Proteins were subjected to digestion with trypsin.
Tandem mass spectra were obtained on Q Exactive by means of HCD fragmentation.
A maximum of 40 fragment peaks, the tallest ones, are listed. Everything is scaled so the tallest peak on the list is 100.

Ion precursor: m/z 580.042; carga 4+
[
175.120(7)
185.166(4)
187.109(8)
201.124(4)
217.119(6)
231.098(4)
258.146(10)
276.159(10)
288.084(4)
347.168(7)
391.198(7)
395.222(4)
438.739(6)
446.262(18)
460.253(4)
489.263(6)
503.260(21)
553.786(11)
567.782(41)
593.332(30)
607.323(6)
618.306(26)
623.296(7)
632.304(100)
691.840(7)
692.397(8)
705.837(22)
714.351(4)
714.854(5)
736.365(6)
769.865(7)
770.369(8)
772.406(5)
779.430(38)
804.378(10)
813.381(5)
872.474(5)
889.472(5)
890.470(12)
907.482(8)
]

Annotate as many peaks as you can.
mz,ion
187.11,int(SV)
201.12,int(LS)
258.15,y2-H2O
276.16,y2
391.20,int(SVFG)
395.22,b6 2+
438.74,b7 2+
446.26,y4
503.26,b8 2+
567.78,b9 2+
593.33,y5
623.30,b10-H2O 2+
632.30,b10 2+
692.40,y6
705.84,b11 2+
769.87,b12 2+
770.37,b12 2+ 13C
772.41,b6-NH3
779.43,y7
804.38,b13-H2O 2+
813.38,b13 2+
889.47,y8-H2O
890.47,y8-NH3
907.48,y8

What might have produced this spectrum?
1. RREAYLSEEEFQSVFGIEK (0.99)

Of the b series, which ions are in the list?
b6, b7, b8, b9, b10, b11, b12 and b13.

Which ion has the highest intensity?
m/z 632.304 is b10 2+: the first 10 residues (RREAYLSEEE), charge 2+.